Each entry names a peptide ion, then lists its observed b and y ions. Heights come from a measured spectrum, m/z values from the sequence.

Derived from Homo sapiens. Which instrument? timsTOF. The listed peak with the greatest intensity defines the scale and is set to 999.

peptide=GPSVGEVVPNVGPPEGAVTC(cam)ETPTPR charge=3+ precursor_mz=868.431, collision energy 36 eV
    peak_mz:594.788; relInt:999; ion:y(11)++
    peak_mz:725.383; relInt:830; ion:b(8)
    peak_mz:626.314; relInt:660; ion:b(7)
    peak_mz:860.393; relInt:633; ion:y(7)
    peak_mz:939.954; relInt:624; ion:y(18)++
    peak_mz:756.362; relInt:544; ion:y(14)++
    peak_mz:1035.547; relInt:490; ion:b(11)
    peak_mz:784.872; relInt:428; ion:y(15)++
    peak_mz:961.441; relInt:339; ion:y(8)
    peak_mz:1092.568; relInt:303; ion:b(12)
    peak_mz:1415.717; relInt:98; ion:b(15)
    peak_mz:470.272; relInt:89; ion:y(4)

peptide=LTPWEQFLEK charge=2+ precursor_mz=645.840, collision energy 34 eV
    peak_mz:793.409; relInt:999; ion:y(6)
    peak_mz:664.366; relInt:911; ion:y(5)
    peak_mz:389.239; relInt:729; ion:y(3)
    peak_mz:979.488; relInt:641; ion:y(7)
    peak_mz:1076.541; relInt:628; ion:y(8)
    peak_mz:215.139; relInt:540; ion:b(2)
    peak_mz:276.155; relInt:486; ion:y(2)
    peak_mz:1015.525; relInt:412; ion:b(8)
    peak_mz:902.441; relInt:283; ion:b(7)
    peak_mz:536.308; relInt:149; ion:y(4)

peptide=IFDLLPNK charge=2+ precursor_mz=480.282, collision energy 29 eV
    peak_mz:471.293; relInt:999; ion:y(4)
    peak_mz:261.160; relInt:807; ion:b(2)
    peak_mz:376.187; relInt:551; ion:b(3)
    peak_mz:584.377; relInt:541; ion:y(5)
    peak_mz:261.156; relInt:305; ion:y(2)
    peak_mz:602.355; relInt:153; ion:b(5)
    peak_mz:699.404; relInt:118; ion:y(6)

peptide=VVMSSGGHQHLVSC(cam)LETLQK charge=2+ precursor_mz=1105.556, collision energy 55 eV
    peak_mz:1327.704; relInt:999; ion:y(11)
    peak_mz:883.409; relInt:988; ion:b(9)
    peak_mz:388.255; relInt:795; ion:y(3)
    peak_mz:618.346; relInt:687; ion:y(5)
    peak_mz:978.492; relInt:677; ion:y(8)
    peak_mz:755.350; relInt:548; ion:b(8)
    peak_mz:489.303; relInt:462; ion:y(4)
    peak_mz:891.460; relInt:258; ion:y(7)
    peak_mz:275.171; relInt:215; ion:y(2)